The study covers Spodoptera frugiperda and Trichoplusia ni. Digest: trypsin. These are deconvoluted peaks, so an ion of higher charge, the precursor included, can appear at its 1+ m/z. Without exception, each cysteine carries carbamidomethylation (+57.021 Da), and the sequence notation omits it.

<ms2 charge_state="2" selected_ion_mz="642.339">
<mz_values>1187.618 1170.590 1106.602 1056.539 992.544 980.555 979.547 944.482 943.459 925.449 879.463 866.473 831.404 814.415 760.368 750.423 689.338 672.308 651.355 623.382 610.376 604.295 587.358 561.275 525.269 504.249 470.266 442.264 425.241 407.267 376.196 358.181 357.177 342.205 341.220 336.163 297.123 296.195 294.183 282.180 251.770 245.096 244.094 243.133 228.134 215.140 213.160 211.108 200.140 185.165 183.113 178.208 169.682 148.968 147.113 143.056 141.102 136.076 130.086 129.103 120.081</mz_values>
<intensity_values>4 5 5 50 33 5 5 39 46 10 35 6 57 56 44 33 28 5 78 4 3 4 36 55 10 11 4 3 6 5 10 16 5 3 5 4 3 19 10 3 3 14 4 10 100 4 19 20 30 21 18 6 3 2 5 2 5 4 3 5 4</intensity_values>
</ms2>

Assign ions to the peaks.
y1 +K 147.113; y2 +F 294.183; y3 +I 407.267; y5 +PM[+15.9949] 651.355; y6 +Y 814.415; y7 +E 943.459; y8 +I 1056.539; y9 +N 1170.590; b2 +LN 228.134; b3 +I 341.220; b4 +E 470.266; y1-H2O 129.103; y1-NH3 130.086; y5-CH4SO 587.358; y6-CH4SO 750.423; y7-CH4SO 879.463; y7-H2O 925.449; y8-CH4SO 992.544; b2-NH3 211.108; a2 200.140; a4 442.264; internal IE-CO 215.140; internal IE 243.133; internal PM[+15.9949] 245.096; internal NIE 357.177; internal PM[+15.9949]I 358.181; imm(F) 120.081; imm(Y) 136.076

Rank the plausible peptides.
LNIEYPM[+15.9949]IFK
Certainty: 99%
Other possibilities: n/a